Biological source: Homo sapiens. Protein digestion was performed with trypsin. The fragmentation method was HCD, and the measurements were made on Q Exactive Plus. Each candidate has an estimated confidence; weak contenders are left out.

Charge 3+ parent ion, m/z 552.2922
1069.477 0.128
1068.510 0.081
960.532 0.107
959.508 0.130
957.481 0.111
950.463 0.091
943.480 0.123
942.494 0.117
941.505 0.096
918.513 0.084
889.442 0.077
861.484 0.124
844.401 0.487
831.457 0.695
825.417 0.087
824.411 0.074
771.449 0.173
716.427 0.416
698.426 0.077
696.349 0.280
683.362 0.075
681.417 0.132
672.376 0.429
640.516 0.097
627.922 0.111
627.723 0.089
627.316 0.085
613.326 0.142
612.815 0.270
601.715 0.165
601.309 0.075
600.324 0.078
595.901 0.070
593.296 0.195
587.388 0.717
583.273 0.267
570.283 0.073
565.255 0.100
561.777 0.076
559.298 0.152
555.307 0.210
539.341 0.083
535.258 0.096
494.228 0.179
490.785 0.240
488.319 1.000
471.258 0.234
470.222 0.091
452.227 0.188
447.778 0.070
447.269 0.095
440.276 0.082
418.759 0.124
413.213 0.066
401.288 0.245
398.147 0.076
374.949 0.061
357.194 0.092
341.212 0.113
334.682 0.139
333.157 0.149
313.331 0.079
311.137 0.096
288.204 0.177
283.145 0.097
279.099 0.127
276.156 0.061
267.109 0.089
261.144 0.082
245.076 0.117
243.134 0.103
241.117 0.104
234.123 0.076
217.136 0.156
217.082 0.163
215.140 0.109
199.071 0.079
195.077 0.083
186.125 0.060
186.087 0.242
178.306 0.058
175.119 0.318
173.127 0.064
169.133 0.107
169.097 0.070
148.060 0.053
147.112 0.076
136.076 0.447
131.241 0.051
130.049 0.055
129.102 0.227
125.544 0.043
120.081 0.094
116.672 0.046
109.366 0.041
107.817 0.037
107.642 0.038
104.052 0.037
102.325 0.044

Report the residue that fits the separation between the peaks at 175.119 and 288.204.
The difference is 113.085, which corresponds to leucine or isoleucine (L/I), residue mass 113.084.

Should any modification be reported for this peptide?
Yes. Modification entry: deamidation on N8.

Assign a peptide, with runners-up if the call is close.
GKEHMIQN[+0.9840]EVSILR [0.99]

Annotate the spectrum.
175.119 = y1 | 288.204 = y2 | 401.288 = y3 | 488.319 = y4 | 587.388 = y5 | 716.427 = y6 | 831.457 = y7 | 959.508 = y8 | 186.125 = b2 | 452.227 = b4 | 583.273 = b5 | 696.349 = b6 | 824.411 = b7 | 470.222 = b8++ | 698.426 = y6-H2O | 941.505 = y8-H2O | 942.494 = y8-NH3 | 471.258 = y8-H2O++ | 169.097 = b2-NH3 | 565.255 = b5-H2O | 398.147 = EHM internal | 104.052 = imm(M)

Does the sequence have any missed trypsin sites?
Missed cleavage count: 1; located after K2.